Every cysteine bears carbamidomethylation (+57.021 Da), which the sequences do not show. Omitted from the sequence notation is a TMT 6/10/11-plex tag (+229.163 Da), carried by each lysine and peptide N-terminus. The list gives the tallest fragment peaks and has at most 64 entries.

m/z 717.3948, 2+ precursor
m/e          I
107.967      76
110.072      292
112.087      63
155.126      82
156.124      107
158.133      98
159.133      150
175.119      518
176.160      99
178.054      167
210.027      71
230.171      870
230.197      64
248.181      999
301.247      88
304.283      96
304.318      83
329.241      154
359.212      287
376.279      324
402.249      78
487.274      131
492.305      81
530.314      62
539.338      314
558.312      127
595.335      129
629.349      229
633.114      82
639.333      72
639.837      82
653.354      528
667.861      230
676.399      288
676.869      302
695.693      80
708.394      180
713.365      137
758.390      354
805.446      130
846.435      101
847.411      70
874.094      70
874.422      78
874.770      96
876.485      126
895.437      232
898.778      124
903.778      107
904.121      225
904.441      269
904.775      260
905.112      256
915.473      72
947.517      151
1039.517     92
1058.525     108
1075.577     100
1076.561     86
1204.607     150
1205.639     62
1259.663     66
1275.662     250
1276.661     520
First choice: EQAAEHYK
Estimated confidence: very high
Theoretical neutral mass: 1432.7716 Da
Precursor error: +2.4 ppm
Explained intensity: 36%
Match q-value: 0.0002
Source protein: Nuclear mitotic apparatus protein 1 (Numa1, F1LW91)
Protein positions: 1598-1605
Measured neutral mass: 1432.775 Da
Stretches of unproven order: none
Fragment ions: whole tag at 230.171, b5 at 758.390, y1 at 376.279, y2 at 539.338, immonium H at 110.072, y3 at 676.399, b1 at 359.212, b6 at 895.437, b4 at 629.349, p-H2O++ at 708.394, y6 at 947.517, b2 at 487.274, y4 at 805.446, b3 at 558.312, y5 at 876.485, b7 at 1058.525, y7 at 1075.577, a3 at 530.314

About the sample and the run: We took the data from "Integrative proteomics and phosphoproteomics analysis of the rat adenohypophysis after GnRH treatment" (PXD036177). The biological material was derived from Rattus norvegicus. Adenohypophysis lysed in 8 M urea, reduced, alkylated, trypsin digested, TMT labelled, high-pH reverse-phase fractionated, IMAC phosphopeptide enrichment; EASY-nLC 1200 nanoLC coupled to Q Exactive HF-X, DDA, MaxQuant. Protease for the digest: trypsin. The technique used to fragment the peptides was HCD.